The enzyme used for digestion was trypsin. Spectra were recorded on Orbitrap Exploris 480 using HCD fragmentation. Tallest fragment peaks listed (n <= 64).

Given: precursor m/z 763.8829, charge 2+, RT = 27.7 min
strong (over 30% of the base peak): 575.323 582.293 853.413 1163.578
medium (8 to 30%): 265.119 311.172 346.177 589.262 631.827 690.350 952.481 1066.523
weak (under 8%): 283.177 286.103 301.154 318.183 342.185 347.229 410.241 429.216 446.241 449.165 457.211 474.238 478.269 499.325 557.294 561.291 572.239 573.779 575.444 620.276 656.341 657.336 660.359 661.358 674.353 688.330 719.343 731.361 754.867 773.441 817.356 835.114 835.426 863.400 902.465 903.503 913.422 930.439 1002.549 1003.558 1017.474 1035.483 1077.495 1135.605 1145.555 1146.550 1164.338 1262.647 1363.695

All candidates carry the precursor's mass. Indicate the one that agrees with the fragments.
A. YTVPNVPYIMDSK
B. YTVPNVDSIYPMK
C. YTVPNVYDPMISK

(C)

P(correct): 0.99
Peaks accounted for: b2 265.12 | int VPN 311.17 | int PMI 342.19 | b3-H2O 346.18 | y3 347.23 | int VPNV 410.24 | int PMIS 429.22 | int DPMI 457.21 | int PNVY 474.24 | y4 478.27 | y10-NH3++ 573.78 | y5 575.32 | y10++ 582.29 | int PNVYD 589.26 | y11++ 631.83 | b6-H2O 656.34 | b6 674.35 | y6 690.35 | y7 853.41 | y8 952.48 | y9 1066.52 | y10-NH3 1146.55 | y10 1163.58 | y11 1262.65 | y12 1363.70